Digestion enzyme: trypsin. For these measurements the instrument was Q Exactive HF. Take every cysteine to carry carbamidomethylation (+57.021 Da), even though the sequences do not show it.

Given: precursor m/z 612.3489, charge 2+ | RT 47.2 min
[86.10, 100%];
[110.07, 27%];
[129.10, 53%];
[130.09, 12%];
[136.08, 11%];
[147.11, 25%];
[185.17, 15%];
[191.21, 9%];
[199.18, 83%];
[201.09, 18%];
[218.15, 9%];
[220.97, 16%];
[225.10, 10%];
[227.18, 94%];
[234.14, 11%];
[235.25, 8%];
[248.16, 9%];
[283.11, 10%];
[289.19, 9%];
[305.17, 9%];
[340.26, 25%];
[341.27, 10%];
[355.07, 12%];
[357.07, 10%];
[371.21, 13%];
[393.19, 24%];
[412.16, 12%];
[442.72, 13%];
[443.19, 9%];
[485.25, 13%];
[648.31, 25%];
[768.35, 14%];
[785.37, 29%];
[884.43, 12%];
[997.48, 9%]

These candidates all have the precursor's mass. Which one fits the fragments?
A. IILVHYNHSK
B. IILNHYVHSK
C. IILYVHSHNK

It's A: IILVHYNHSK.

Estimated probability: 0.99
Interpreted peaks:
86.10	L/I immonium
110.07	H immonium
129.10	y(1)-H2O
130.09	y(1)-NH3
136.08	Y immonium
147.11	y(1)
199.18	a(2)
227.18	b(2)
234.14	y(2)
340.26	b(3)
393.19	y(6) 2+
442.72	y(7) 2+
485.25	y(4)
648.31	y(5)
768.35	y(6)-NH3
785.37	y(6)
884.43	y(7)